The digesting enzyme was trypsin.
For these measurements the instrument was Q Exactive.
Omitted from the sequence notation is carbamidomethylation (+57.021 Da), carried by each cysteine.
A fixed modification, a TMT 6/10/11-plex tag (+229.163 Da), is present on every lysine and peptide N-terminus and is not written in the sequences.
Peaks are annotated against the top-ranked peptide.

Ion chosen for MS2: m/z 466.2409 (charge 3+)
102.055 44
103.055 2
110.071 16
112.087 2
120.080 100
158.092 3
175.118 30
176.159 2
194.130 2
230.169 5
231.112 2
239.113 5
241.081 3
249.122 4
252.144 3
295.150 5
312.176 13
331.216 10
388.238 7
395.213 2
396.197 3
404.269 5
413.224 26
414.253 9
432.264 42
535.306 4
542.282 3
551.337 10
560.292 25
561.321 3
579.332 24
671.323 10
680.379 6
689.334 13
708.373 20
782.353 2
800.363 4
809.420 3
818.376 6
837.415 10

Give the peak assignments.
175.118 y1 +R | 312.176 y2 +H | 413.224 y3 +T | 560.292 y4 +F | 689.334 y5 +E | 818.376 y6 +E | 331.216 b1 +T | 432.264 b2 +T | 579.332 b3 +F | 708.373 b4 +E | 837.415 b5 +E | 158.092 y1-17 | 295.150 y2-17 | 395.213 y3-18 | 396.197 y3-17 | 542.282 y4-18 | 671.323 y5-18 | 800.363 y6-18 | 414.253 b2-18 | 561.321 b3-18 | 404.269 a2 | 551.337 a3 | 680.379 a4 | 809.420 a5 | 231.112 int(TF-18) | 239.113 int(TH) | 249.122 int(TF) | 102.055 immonium E | 110.071 immonium H | 112.087 immonium R-17 | 120.080 immonium F | 230.169 whole tag

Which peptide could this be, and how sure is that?
* TTFEEFTHR [confident, 99%]

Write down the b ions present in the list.
b1, b2, b3, b4 and b5.